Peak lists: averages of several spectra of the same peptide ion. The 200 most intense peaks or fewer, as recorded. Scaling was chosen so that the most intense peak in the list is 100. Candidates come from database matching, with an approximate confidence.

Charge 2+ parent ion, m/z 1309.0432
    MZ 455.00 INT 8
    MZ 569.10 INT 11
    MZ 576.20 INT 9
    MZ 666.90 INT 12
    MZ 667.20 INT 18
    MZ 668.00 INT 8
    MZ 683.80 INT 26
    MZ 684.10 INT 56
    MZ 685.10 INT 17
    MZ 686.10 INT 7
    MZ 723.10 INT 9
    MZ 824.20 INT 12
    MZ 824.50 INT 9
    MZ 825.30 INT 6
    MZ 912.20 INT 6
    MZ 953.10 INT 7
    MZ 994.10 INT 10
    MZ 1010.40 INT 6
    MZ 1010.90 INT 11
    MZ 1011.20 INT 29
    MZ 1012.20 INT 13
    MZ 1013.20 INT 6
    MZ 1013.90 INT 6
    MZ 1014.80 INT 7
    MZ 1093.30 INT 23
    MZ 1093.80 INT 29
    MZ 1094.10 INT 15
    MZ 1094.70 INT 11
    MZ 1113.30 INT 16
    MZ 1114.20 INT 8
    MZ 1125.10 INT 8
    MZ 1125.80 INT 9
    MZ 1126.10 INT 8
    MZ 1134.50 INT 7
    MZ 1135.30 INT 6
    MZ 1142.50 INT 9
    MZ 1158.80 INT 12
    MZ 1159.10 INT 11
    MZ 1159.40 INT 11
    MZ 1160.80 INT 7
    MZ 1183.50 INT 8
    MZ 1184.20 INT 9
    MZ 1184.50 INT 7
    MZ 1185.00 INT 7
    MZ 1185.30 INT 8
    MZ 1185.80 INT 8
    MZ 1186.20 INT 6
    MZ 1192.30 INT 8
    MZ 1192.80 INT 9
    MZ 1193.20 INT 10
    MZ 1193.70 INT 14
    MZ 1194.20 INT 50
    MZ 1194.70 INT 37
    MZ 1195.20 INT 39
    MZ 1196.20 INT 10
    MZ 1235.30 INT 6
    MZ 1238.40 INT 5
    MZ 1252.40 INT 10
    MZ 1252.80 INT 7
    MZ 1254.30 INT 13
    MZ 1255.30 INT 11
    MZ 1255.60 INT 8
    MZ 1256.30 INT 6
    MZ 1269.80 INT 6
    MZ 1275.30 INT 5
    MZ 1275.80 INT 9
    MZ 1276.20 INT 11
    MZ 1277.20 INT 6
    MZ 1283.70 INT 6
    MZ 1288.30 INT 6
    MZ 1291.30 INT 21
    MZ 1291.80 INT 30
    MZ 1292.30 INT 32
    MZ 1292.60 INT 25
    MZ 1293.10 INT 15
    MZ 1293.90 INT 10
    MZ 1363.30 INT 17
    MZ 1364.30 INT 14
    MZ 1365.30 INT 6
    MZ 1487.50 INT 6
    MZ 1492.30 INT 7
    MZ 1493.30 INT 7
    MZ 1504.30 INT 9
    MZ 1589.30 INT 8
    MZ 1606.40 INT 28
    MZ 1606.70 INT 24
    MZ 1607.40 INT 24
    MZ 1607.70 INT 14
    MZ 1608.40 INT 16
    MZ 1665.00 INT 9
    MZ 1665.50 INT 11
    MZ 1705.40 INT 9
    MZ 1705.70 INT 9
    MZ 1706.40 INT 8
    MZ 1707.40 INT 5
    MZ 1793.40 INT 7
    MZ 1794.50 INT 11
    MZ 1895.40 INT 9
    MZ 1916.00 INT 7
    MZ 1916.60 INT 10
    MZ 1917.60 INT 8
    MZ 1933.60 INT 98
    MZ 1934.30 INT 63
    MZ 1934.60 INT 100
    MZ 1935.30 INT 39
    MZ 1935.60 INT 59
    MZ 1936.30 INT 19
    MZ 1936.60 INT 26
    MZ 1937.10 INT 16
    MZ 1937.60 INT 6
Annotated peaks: 576.20 y5, 723.10 y6 +F, 824.20 y7 +T, 953.10 y8 +E, 1113.30 y9 +C(cam), 1276.20 y10 +Y, 1363.30 y11 +S, 1492.30 y12 +E, 1606.40 y13 +N, 1705.70 y14 +V, 1933.60 y16 +PM, 1093.30 y18++ +HD, 1158.80 y19++ +M, 1194.20 y20++ +A, 569.10 b5, 684.10 b6 +D, 912.20 b8 +PM, 1011.20 b9 +V, 1125.10 b10 +N, 1254.30 b11 +E, 1504.30 b13 +SY, 1793.40 b15 +C(cam)E, 1916.60 y16-NH3, 667.20 b6-NH3, 994.10 b9-NH3, 1487.50 b13-NH3, 685.10 b6 13C, 1012.20 b9 13C, 1114.20 y9 13C, 1255.30 b11 13C, 1277.20 y10 13C, 1364.30 y11 13C, 1493.30 y12 13C, 1917.60 y16-NH3 13C
Rank 1: NDAMHDPMVNESYC(cam)ETFGWVSK 99%
Modified residues: carbamidomethylation on C14 | Formula: C112H161N29O38S3 | Calculated mass: 2616.0719 Da | Share of listed intensity explained: 34% | Bonds covered: 15 of 21 | Protein match: Phosphoribosylaminoimidazole-succinocarboxamide synthase (purC, P0A7D7) | Location: 124-145 | Species: Escherichia coli | Residues the ladder does not order: N1-D2, P7-M8, G18-K22

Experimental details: The sample comes from Escherichia coli. Ion dissociation was performed by CID. Fragment m/z values are accurate only to about 0.5.